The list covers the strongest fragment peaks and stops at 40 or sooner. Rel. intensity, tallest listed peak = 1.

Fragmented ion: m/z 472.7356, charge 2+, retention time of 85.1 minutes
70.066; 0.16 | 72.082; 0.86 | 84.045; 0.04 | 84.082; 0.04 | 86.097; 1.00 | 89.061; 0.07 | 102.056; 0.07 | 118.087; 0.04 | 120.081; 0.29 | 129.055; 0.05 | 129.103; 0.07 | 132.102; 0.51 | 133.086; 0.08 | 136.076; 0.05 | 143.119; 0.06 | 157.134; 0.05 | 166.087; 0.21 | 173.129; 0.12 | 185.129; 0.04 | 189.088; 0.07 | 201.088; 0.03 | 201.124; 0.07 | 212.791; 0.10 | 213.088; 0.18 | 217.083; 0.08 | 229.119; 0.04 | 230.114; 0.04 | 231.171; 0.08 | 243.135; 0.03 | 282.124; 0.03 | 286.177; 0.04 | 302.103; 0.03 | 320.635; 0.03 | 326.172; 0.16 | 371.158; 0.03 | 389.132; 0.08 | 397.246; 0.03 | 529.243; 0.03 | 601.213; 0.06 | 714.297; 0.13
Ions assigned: {"132.102": "y1 +L", "231.171": "y2 +V", "217.083": "b2 +SE", "389.132": "b4 +GD", "601.213": "b6 +PD", "714.297": "b7 +L", "189.088": "a2", "201.124": "internal DL-CO", "213.088": "internal DP", "229.119": "internal DL", "326.172": "internal PDL", "70.066": "Imm-P", "72.082": "Imm-V", "84.045": "Imm-E-H2O", "86.097": "Imm-L/I", "102.056": "Imm-E"}
Match: SEGDPDLVL
Chance of being right: 98%
Could also be: -
Molecular formula: C40H65N9O17
Calculated monoisotopic mass: 943.4498 Da
Error: +7.2 ppm
Share of listed intensity explained: 69%
Backbone bonds with an ion: 5 of 8
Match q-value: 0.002
Source protein: Probable ATP-dependent RNA helicase DHX35 (DHX35, Q9H5Z1)
Protein's organism: Homo sapiens
Measured neutral mass: 943.457 Da
Order not shown by the fragments: S1-E2, G3-D4, P5-D6

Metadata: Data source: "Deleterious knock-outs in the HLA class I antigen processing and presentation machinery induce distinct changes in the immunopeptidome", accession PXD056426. The sample originates from Homo sapiens. These peptides were analyzed without prior protease digestion. Mass spectrometer: Q Exactive HF. Fragmentation method: HCD.